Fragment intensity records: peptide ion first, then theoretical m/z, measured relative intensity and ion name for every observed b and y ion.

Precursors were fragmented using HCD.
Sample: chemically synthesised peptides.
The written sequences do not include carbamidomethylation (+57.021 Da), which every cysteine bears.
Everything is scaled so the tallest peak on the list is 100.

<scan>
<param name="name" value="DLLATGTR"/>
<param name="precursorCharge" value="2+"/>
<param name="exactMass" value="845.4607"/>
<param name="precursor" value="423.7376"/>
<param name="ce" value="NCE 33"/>
<mz>175.119 229.118 276.167 333.188 342.202 413.239 434.236 505.273 571.309 618.357</mz>
<intensity>32 49 2 12 6 1 44 100 2 78</intensity>
<label>"y1" "b2" "y2" "y3" "b3" "b4" "y4" "y5" "b6" "y6"</label>
</scan>

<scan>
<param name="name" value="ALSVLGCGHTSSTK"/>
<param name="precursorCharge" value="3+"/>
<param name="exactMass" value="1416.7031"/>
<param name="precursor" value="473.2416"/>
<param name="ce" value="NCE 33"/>
<mz>147.113 185.128 248.160 272.160 330.669 335.193 359.180 371.229 422.225 439.195 467.706 523.272 524.248 573.782 617.298 660.331 717.353 877.383 934.405 1047.489</mz>
<intensity>37 49 11 12 4 7 6 4 15 23 74 28 79 7 10 11 45 22 100 50</intensity>
<label>"y1" "b2" "y2" "b3" "y6++" "y3" "y7++" "b4" "y4" "y8++" "y9++" "y5" "y10++" "y11++" "y12++" "y6" "y7" "y8" "y9" "y10"</label>
</scan>

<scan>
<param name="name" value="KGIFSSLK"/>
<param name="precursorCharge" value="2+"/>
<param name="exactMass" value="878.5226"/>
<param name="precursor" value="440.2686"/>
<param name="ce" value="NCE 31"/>
<mz>147.113 186.124 260.197 299.208 347.229 347.710 367.216 376.221 434.261 446.276 533.308 581.329 694.413 751.435</mz>
<intensity>51 1 14 1 17 2 1 1 100 1 1 1 13 11</intensity>
<label>"y1" "b2" "y2" "b3" "y3" "y6++" "b7++" "y7++" "y4" "b4" "b5" "y5" "y6" "y7"</label>
</scan>

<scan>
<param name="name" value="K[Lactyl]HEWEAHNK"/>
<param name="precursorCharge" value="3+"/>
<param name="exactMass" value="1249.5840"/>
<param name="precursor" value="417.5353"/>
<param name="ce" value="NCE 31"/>
<mz>131.081 147.113 199.611 234.116 235.130 261.156 299.651 327.156 338.182 391.677 392.690 398.215 457.212 467.225 469.252 495.725 525.741 552.747 598.294 653.304 782.347 784.374 853.384</mz>
<intensity>38 42 33 2 68 69 4 19 89 17 5 55 11 63 65 15 36 15 40 100 33 13 19</intensity>
<label>"y2++" "y1" "y3++" "b3++" "y4++" "y2" "y5++" "b4++" "b2" "b5++" "y6++" "y3" "y7++" "b3" "y4" "b7++" "y8++" "b8++" "y5" "b4" "b5" "y6" "b6"</label>
</scan>

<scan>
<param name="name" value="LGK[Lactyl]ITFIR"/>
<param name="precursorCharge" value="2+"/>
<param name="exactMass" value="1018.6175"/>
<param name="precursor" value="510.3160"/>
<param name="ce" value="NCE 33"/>
<mz>171.113 175.119 288.203 371.229 425.263 435.271 453.774 484.313 536.319 649.403 732.429 849.519 906.541</mz>
<intensity>8 24 7 60 5 15 1 1 91 100 1 28 93</intensity>
<label>"b2" "y1" "y2" "b3" "y6++" "y3" "y7++" "b4" "y4" "y5" "b6" "y6" "y7"</label>
</scan>

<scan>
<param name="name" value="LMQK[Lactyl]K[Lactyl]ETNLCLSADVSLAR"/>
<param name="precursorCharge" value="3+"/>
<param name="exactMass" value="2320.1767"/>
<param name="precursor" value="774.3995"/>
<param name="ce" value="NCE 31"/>
<mz>175.119 245.132 246.156 359.240 446.272 545.341 573.307 602.821 660.367 710.367 731.405 774.888 795.897 818.437 931.521 938.463 1074.040 1419.726 1590.787</mz>
<intensity>87 14 5 10 15 27 1 2 11 4 21 3 2 100 41 15 5 2 1</intensity>
<label>"y1" "b2" "y2" "y3" "y4" "y5" "b4" "y11++" "y6" "y13++" "y7" "y14++" "b12++" "y8" "y9" "b15++" "b18++" "y13" "b12"</label>
</scan>

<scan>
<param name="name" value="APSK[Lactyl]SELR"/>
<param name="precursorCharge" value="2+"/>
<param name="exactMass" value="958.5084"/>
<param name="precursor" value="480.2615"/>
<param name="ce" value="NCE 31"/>
<mz>169.097 175.119 256.129 288.203 352.701 396.217 417.246 444.743 456.245 504.278 543.277 672.320 704.394 785.404 791.426 888.479</mz>
<intensity>14 39 4 18 2 3 7 100 3 23 1 1 11 1 54 8</intensity>
<label>"b2" "y1" "b3" "y2" "y5++" "y6++" "y3" "y7++" "b4" "y4" "b5" "b6" "y5" "b7" "y6" "y7"</label>
</scan>

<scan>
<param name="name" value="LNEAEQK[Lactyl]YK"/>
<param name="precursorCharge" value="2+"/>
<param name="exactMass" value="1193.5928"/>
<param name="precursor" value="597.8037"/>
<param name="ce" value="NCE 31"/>
<mz>147.113 228.134 310.176 357.177 443.219 484.240 510.292 524.751 541.262 557.257 638.351 685.315 767.393 838.430 885.431 967.473 1048.495 1081.516</mz>
<intensity>100 60 27 27 8 5 35 4 1 8 24 3 46 67 4 69 10 32</intensity>
<label>"y1" "b2" "y2" "b3" "b7++" "y7++" "y3" "b8++" "y8++" "b5" "y4" "b6" "y5" "y6" "b7" "y7" "b8" "y8"</label>
</scan>

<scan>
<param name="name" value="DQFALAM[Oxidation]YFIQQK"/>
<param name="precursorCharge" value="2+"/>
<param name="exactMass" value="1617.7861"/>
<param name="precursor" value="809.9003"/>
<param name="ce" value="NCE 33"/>
<mz>147.113 244.093 275.171 391.161 403.230 462.198 516.314 575.282 579.305 646.320 663.382 826.446 973.481 1044.518 1157.602 1228.639 1375.708</mz>
<intensity>14 100 10 44 18 20 19 3 1 4 15 16 12 26 14 9 6</intensity>
<label>"y1" "b2" "y2" "b3" "y3" "b4" "y4" "b5" "y9++" "b6" "y5" "y6" "y7" "y8" "y9" "y10" "y11"</label>
</scan>